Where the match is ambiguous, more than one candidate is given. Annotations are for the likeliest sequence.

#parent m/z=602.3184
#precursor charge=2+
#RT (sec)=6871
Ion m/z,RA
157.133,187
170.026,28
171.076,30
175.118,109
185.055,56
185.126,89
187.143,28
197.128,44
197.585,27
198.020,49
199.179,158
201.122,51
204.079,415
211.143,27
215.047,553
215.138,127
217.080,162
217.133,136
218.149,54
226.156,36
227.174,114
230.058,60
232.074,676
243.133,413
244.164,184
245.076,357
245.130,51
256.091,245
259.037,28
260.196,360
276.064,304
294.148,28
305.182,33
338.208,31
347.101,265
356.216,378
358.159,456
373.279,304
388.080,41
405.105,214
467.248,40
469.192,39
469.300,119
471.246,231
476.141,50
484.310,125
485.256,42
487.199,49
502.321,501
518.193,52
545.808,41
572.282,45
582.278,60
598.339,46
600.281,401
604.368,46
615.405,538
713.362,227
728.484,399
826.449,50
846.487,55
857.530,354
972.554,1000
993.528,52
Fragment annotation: 260.196 y2 +IK | 373.279 y3 +L | 502.321 y4 +E | 615.405 y5 +I | 728.484 y6 +L | 857.530 y7 +E | 972.554 y8 +D | 232.074 b2 +AC(cam) | 347.101 b3 +D | 476.141 b4 +E | 484.310 y4-H2O | 204.079 a2 | 199.179 internal LI-CO | 215.138 internal EL-CO | 217.080 internal DE-CO | 227.174 internal LI | 243.133 internal EL | 245.076 internal DE | 276.064 internal C(cam)D | 338.208 internal ELI-H2O | 356.216 internal ELI | 358.159 internal DEL | 405.105 internal C(cam)DE | 469.300 internal LIEL | 471.246 internal DELI | 485.256 internal ELIE | 518.193 internal C(cam)DEL
Best match: AC(cam)DELIELIK
Confidence: near certain, 99%
Lower-ranked matches: nothing close
Modified residues: carbamidomethylation on C2
Formula: C52H90N12O18S
Error: +0.5 ppm
Matched intensity: 71%

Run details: The proteins had been digested by trypsin. Source instrument: Q Exactive.